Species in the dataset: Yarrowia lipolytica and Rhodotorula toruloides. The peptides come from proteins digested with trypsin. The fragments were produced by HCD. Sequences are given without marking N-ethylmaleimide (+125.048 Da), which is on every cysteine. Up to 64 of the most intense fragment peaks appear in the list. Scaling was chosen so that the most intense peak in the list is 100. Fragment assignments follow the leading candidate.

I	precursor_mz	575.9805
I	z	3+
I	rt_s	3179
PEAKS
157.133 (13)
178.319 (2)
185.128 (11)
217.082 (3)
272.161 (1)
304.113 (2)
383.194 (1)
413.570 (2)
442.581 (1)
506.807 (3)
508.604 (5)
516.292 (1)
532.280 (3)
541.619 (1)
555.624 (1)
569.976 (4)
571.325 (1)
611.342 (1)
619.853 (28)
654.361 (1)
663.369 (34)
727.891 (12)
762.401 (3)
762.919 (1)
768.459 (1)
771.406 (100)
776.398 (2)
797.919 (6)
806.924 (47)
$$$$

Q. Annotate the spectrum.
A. 771.41 y13^2+ | 806.92 y14^2+ | 663.37 y11^2+ | 619.85 y10^2+ | 157.13 a2 | 727.89 b13^2+ | 185.13 b2 | 797.92 y14-18^2+ | 569.98 parent-18^3+ | 506.81 y8^2+ | 762.40 y13-18^2+ | 217.08 int. SE | 776.40 b14^2+ | 304.11 int. SES | 516.29 y4 | 272.16 b3 | 383.19 b4-18 | 611.34 y10-17^2+ | 654.36 b12^2+ | 571.33 y9^2+ | 768.46 y6-17

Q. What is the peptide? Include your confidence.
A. IASESPEVQLRPFPR
Confidence: very strong, 99%

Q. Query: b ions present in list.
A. b2, b3, b12, b13 and b14.

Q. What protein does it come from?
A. Negative regulator of the PHO system (Rt10032_c07g3125, A0A511KFF7, Rhodotorula toruloides), residues 229 to 243 (shared; other genes: 2).

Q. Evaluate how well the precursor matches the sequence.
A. A theoretical m/z of 575.9809 puts the error at -0.8 ppm.